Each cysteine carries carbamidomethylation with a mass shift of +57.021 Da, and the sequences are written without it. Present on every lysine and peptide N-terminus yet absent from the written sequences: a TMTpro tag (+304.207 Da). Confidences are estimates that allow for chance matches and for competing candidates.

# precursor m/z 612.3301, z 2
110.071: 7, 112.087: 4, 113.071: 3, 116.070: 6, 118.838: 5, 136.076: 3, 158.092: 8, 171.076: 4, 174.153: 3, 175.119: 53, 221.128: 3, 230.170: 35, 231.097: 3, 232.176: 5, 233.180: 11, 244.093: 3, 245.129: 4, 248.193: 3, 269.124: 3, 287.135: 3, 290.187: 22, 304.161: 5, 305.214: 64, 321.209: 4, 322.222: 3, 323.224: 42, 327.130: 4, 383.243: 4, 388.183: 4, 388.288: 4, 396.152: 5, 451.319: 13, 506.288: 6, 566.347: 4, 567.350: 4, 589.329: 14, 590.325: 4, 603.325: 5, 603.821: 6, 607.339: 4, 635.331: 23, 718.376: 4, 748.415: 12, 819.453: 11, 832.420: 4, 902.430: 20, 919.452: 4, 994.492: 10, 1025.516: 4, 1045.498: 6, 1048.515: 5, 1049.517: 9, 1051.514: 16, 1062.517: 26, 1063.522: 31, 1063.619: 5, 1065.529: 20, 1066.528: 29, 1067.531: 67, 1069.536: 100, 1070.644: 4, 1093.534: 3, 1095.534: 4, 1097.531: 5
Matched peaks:
175.12  y1 +R
304.16  y2 +E
589.33  y5 +LAT
718.38  y6 +E
832.42  y7 +N
506.29  b2 +SN
635.33  b3 +E
748.42  b4 +L
819.45  b5 +A
158.09  y1-NH3
287.14  y2-NH3
388.18  y3-NH3
607.34  a3
603.33  precursor-H2O++
603.82  precursor-NH3++
112.09  immonium R-NH3
305.21  whole tag
Putative peptide: SNELATER
Est. probability: 99%
Modifications: only the fixed ones; Calculated monoisotopic mass: 1222.6478 Da; Explained intensity: 28%; Cleavages seen: 7 of 7; From protein: Myosin-11 (MYH11, P35749); Residues: 1770-1777; Taxon: Homo sapiens; Measured neutral mass: 1222.646 Da; Peptide ends: one end was not made by the enzyme; Stretches of unproven order: none

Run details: The sample was prepared from Homo sapiens. The sample was digested using trypsin. The fragmentation method was HCD, and the measurements were made on Orbitrap Exploris 480.